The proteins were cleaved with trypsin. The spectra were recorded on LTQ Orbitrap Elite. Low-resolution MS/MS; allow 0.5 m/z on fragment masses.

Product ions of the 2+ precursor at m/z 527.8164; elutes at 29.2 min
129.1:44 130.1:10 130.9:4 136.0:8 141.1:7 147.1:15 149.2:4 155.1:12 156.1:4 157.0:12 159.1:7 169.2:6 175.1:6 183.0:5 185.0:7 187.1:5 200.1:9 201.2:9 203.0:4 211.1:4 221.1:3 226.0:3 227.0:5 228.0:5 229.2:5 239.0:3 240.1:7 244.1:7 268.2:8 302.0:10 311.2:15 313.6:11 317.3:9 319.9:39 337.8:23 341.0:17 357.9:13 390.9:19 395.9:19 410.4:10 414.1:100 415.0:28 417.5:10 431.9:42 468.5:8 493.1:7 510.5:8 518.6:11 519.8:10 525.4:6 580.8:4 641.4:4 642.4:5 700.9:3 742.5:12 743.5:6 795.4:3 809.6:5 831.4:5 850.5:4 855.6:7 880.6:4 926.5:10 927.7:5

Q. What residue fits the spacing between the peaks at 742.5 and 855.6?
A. The separation is 113.1, consistent with leucine or isoleucine (L/I) at residue mass 113.1.

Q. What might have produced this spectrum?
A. KALNDVPGLK
P(correct): 0.99

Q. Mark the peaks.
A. 129.1 (y1-H2O+), 147.1 (y1+), 183.0 (b2-NH3+), 200.1 (b2+), 317.3 (y3+), 414.1 (y4+), 415.0 (y4+ isotope), 518.6 (parent-H2O++), 525.4 (b5-NH3+), 641.4 (b6+), 742.5 (y7+), 743.5 (y7+ isotope), 795.4 (b8+), 855.6 (y8+), 926.5 (y9+), 927.7 (y9+ isotope)

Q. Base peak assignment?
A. m/z 414.1 is due to y4+, that is, the last 4 residues (PGLK), charge 1+.

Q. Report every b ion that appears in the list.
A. b2, b6 and b8.

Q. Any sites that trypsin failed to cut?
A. The missed-cleavage count is 1, with no cut after K1.

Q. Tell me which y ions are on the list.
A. y1, y3, y4, y7, y8 and y9.